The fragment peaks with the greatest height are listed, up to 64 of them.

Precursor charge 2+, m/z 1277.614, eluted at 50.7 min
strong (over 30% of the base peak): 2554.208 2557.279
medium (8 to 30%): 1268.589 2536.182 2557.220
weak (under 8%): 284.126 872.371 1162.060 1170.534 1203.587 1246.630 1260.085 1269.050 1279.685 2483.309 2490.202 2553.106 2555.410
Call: QSAM[+15.9949]LDNLLSNPQFYFANEHAK, 60%
Peak assignments: 872.37 b8-NH3, 1203.59 b11, 1268.59 precursor-H2O 2+, 2554.21 precursor

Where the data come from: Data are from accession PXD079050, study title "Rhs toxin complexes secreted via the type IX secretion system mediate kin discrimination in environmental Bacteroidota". The sample was prepared from Chryseobacterium nematophagum. Digestion of the proteins employed trypsin. Run on timsTOF HT.